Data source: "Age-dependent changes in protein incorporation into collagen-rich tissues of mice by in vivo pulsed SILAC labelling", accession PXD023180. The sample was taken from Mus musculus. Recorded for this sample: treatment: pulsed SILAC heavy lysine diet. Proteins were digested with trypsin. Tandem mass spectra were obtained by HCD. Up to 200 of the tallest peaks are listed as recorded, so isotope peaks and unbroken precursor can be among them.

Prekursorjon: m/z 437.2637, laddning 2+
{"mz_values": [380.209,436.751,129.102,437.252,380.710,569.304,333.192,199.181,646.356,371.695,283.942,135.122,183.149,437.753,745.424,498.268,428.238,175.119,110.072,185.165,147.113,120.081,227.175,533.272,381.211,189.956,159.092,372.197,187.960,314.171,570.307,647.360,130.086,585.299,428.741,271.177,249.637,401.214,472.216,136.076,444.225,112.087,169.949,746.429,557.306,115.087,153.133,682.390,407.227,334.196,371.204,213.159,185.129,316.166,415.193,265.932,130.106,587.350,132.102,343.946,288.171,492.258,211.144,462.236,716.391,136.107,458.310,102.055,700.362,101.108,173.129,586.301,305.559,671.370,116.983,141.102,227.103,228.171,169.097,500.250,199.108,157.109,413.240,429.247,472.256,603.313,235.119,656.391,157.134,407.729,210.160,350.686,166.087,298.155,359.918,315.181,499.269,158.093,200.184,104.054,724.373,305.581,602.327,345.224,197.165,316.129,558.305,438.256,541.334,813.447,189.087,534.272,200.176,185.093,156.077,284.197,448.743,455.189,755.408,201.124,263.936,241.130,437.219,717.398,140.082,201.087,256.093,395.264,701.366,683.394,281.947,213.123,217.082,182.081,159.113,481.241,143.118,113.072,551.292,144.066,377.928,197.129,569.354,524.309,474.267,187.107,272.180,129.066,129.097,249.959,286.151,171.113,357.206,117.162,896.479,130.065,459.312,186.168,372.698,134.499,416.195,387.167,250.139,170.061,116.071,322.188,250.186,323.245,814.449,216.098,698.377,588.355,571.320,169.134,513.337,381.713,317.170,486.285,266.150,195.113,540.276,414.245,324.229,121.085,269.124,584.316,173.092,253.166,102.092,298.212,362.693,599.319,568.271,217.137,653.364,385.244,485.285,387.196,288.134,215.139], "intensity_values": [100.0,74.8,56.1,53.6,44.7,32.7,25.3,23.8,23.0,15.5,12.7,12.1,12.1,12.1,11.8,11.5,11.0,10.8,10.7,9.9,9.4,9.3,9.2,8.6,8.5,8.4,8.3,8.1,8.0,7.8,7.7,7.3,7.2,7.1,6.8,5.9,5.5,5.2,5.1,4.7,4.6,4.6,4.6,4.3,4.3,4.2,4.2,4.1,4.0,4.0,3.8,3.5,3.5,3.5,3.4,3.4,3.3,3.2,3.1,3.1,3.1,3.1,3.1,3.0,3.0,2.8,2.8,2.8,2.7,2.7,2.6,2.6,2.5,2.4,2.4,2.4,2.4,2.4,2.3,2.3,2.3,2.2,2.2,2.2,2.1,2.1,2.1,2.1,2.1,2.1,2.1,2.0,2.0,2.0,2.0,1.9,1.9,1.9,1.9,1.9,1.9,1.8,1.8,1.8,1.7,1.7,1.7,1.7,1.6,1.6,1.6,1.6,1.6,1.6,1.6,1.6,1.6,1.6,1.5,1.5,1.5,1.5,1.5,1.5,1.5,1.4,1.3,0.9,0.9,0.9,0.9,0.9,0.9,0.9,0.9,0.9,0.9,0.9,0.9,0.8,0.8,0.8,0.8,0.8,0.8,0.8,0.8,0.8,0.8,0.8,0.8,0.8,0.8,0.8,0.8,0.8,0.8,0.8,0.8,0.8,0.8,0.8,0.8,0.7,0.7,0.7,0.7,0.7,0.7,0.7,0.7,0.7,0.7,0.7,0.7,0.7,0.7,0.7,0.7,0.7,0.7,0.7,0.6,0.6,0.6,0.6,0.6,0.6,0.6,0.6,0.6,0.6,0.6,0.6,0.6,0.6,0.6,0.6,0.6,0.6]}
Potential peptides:
1. KVLAEWK - 99%
Modified residues: none
Mass error: +1.0 ppm
Share of listed intensity explained: 21%
Bonds covered: 6 of 6
Measured neutral mass: 872.513 Da
Specificity: one end was not made by the enzyme
Peak labels: 147.113 (y1), 333.192 (y2), 462.236 (y3), 533.272 (y4), 646.356 (y5), 745.424 (y6), 228.171 (b2), 541.334 (b5), 129.102 (y1-H2O), 130.086 (y1-NH3), 315.181 (y2-H2O), 316.166 (y2-NH3), 444.225 (y3-H2O), 210.160 (b2-H2O), 211.144 (b2-NH3), 323.245 (b3-H2O), 324.229 (b3-NH3), 395.264 (b4-NH3), 524.309 (b5-NH3), 101.108 (a1), 200.176 (a2), 513.337 (a5), 102.055 (immonium E), 159.092 (immonium W), 130.106 (y1-H2O 13C), 317.170 (y2-NH3 13C), 334.196 (y2 13C), 534.272 (y4 13C), 647.360 (y5 13C), 746.429 (y6 13C)